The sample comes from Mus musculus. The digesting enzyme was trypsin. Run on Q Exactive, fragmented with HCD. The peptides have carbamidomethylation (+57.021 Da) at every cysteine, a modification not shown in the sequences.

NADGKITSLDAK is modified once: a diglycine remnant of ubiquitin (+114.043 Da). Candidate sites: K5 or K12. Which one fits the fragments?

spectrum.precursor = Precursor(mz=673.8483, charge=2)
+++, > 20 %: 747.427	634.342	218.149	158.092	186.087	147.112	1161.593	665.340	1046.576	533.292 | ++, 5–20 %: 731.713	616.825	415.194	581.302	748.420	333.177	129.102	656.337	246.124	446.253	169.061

It is K5, and not K12, that fits y2 at 218.149, y6 at 634.342 and y7 at 747.427. The site of modification is K5; the peptide is NADGK[GG]ITSLDAK.

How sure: 99%
Ion assignments:
129.102: y1-H2O
147.112: y1
158.092: a2
169.061: b2-NH3
186.087: b2
218.149: y2
333.177: y3
415.194: internal-DGK[GG]
446.253: y4
533.292: y5
581.302: y10 2+
616.825: y11 2+
634.342: y6
665.340: prec-NH3 2+
747.427: y7
1046.576: y9
1161.593: y10